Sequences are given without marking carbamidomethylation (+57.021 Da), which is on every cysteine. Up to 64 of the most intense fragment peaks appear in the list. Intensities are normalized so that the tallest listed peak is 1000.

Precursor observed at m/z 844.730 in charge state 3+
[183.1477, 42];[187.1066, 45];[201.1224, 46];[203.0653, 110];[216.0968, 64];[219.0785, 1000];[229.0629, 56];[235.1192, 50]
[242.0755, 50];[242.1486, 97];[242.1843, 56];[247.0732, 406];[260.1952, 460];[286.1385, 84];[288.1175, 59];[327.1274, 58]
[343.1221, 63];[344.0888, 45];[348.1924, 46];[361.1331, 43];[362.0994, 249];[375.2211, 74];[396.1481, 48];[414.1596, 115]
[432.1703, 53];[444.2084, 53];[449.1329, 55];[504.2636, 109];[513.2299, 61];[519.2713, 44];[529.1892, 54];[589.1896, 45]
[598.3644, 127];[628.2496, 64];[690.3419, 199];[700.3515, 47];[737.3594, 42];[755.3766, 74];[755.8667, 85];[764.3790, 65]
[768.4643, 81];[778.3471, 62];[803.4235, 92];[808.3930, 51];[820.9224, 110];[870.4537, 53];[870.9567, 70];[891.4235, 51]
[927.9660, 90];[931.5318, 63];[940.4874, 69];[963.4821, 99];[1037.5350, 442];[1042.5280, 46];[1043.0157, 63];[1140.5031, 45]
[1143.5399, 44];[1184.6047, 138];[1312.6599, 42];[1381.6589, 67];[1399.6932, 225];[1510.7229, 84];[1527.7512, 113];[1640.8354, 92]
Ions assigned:
  260.1952 y2+ +IK
  375.2211 y3+ +D
  504.2636 y4+ +E
  690.3419 y5+ +W
  803.4235 y6+ +L
  940.4874 y7+ +H
  1037.5350 y8+ +P
  519.2713 y8++
  1184.6047 y9+ +F
  1312.6599 y10+ +Q
  1399.6932 y11+ +S
  700.3515 y11++
  1527.7512 y12+ +Q
  764.3790 y12++
  1640.8354 y13+ +I
  820.9224 y13++
  870.4537 y14++ +V
  927.9660 y15++ +D
  963.4821 y16++ +A
  1042.5280 y18++ +GT
  1143.5399 y20++ +DS
  247.0732 b2+ +DM
  362.0994 b3+ +D
  449.1329 b4+ +S
  242.1843 y2-H2O+
  1510.7229 y12-NH3+
  755.3766 y12-H2O++
  755.8667 y12-NH3++
  229.0629 b2-H2O+
  344.0888 b3-H2O+
  589.1896 b6-H2O+
  219.0785 a2+
  203.0653 int(DS)
  216.0968 int(QS)
  235.1192 int(PH)
  242.1486 int(IQ)
  286.1385 int(ADV)
  288.1175 int(TAD)
  361.1331 int(DSGT)
  778.3471 int(PHLWED)
  870.9567 y14++ isotope
Suggested sequence: DMDSGTADVIQSQFPHLWEDIK [confident]
PTMs: none
Elemental formula: C111H166N28O38S
Monoisotopic mass: 2531.1639 Da
Intensity explained: 80%
Backbone bonds with an ion: 18 of 21
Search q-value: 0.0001
Observed mass: 2531.168 Da

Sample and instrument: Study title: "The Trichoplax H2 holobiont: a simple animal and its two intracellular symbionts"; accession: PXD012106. Biological source: Trichoplax sp. H2. Digestion enzyme: trypsin. Which instrument and fragmentation? Q Exactive and HCD.